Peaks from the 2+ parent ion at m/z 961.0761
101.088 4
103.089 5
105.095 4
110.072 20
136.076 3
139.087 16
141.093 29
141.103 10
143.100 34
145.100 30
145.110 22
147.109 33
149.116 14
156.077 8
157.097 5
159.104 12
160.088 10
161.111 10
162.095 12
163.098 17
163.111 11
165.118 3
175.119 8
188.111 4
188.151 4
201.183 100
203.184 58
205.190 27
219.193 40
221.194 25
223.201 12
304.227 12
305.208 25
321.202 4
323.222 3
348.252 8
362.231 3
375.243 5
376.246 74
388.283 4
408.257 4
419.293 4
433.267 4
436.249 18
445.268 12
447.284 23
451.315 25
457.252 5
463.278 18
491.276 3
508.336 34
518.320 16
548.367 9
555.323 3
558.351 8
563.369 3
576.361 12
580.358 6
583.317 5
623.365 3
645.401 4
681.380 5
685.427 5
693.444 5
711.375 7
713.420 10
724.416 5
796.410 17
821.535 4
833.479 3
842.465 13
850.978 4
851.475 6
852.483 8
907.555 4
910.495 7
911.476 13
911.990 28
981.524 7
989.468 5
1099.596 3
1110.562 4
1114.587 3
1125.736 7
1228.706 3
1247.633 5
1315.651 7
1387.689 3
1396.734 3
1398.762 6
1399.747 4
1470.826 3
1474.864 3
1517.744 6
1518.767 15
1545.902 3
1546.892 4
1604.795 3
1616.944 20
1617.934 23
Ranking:
1) (itraq8)-AAAYDK(itraq8)LEK(itraq8) [secure, 99%]
Mods: an iTRAQ 8-plex tag on the N-terminus, an iTRAQ 8-plex tag on K6 and an iTRAQ 8-plex tag on K9
Formula: C66[13C]21H145N20[15N]3O24
Matched intensity: 19%
Cleavages seen: 8 of 8
Organism: Homo sapiens
Stretches of unproven order: none
Annotated peaks: y1 +K(itraq8) = 451.315 | y2 +E = 580.358 | y3 +L = 693.444 | y4 +K(itraq8) = 1125.736 | y4^2+ = 563.369 | y7 +AYD = 1474.864 | y8 +A = 1545.902 | b1 +(itraq8)-A = 376.246 | b2 +A = 447.284 | b3 +A = 518.320 | b4 +Y = 681.380 | b5 +D = 796.410 | b6 +K(itraq8) = 1228.706 | b8 +LE = 1470.826 | a1 = 348.252 | a2 = 419.293 | imm Y = 136.076 | tag ion = 305.208

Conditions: Sample origin: Homo sapiens. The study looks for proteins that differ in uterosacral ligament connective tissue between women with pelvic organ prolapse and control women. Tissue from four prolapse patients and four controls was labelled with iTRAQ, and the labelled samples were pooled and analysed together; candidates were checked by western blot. Experimental condition: material: uterosacral ligament connective tissue. The digesting enzyme was trypsin. Data acquired on Q Exactive.